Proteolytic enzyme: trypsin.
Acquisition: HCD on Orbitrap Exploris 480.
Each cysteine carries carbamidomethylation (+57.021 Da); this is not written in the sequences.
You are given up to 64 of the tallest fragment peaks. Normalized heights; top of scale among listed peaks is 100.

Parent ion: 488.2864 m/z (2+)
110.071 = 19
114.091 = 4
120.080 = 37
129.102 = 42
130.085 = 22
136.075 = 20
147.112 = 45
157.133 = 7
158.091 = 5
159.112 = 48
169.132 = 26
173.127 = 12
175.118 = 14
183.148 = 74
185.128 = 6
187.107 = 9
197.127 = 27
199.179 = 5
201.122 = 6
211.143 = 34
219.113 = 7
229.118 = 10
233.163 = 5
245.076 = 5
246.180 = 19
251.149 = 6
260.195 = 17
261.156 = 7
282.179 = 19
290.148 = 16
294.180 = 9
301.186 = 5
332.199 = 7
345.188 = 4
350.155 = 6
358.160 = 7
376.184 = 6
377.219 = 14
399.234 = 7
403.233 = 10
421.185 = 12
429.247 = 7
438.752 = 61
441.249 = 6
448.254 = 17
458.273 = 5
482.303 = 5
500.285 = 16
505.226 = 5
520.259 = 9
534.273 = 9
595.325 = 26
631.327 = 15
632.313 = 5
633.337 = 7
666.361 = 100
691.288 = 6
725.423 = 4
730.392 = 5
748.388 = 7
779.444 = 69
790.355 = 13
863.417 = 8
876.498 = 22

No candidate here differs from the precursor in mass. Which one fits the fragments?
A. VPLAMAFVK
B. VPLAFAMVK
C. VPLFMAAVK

B, that is, VPLAFAMVK. Matched b and y ions by option: 9 for A, 11 for B and 8 for C.

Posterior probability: 0.99
Identified fragments:
666.36 → y6
183.15 → internal PL-CO
779.44 → y7
438.75 → y8++
147.11 → y1
129.10 → y1-H2O
120.08 → imm(F)
211.14 → internal PL
197.13 → b2
169.13 → a2
595.33 → y5
130.09 → y1-NH3
876.50 → y8
282.18 → internal PLA
246.18 → y2
448.25 → y4
290.15 → internal AFA
500.29 → internal PLAFA
631.33 → internal PLAFAM
377.22 → y3
421.19 → internal AFAM
403.23 → internal LAFA
157.13 → internal LA-CO
219.11 → internal AF
429.25 → internal PLAF
185.13 → internal LA
730.39 → b7